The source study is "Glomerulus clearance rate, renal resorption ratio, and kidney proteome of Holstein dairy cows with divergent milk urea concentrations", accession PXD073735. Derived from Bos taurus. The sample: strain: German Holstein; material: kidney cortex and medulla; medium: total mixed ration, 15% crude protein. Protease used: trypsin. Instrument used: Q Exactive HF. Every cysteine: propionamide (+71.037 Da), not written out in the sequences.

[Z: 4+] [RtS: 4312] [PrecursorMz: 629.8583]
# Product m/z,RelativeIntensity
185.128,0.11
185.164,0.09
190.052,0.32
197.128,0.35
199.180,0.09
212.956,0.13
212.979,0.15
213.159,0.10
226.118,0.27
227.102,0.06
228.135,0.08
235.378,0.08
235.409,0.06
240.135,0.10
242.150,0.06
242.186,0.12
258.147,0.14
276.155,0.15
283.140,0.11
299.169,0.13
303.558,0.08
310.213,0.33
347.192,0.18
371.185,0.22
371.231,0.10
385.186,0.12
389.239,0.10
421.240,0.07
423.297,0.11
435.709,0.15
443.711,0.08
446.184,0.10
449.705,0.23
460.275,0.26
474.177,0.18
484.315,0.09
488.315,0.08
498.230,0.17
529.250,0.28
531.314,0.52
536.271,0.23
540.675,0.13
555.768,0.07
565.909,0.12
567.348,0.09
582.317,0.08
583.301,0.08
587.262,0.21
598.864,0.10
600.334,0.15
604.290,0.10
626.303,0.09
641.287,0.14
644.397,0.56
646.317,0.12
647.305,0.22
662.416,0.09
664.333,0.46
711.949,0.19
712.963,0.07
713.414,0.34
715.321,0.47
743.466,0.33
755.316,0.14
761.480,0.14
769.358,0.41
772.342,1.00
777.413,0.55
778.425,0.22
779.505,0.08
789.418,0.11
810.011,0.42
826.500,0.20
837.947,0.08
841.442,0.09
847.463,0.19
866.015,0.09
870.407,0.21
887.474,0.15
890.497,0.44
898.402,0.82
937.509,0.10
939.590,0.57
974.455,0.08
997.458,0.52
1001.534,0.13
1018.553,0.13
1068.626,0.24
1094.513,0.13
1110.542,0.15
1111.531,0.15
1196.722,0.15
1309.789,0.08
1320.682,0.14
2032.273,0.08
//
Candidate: AWRDPE(+14.02)EPVLLKEPVVLALAEK (fairly high, 90%)
Molecular formula: C117H190N28O33
Theoretical neutral mass: 2515.4050 Da
Error: -0.4 ppm
Cleavages seen: 17 of 21
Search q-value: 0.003
Source protein: Aldo-keto reductase family 1 member A1 (AKR1A1, Q3ZCJ2)
Location: 219-240
Order not shown by the fragments: A1-D4, E21-K22
Explained peaks: 258.15: y2-H2O; 276.16: y2; 310.21: int PVL; 347.19: y3; 385.19: b6++; 423.30: int PVLL; 449.71: b7++; 460.28: y4; 484.32: int LLKE; 498.23: b8++; 529.25: b4; 531.31: y5; 598.86: y11++; 626.30: b5; 644.40: y6; 711.95: y13++; 743.47: y7; 761.48: y14++; 769.36: b6; 789.42: b13++; 810.01: y15++; 837.95: b14++; 866.02: y16-NH3++; 870.41: a7; 887.47: b15++; 898.40: b7; 939.59: y9; 1068.63: y10; 1094.51: b9; 1196.72: y11; 1309.79: y12; 1320.68: b11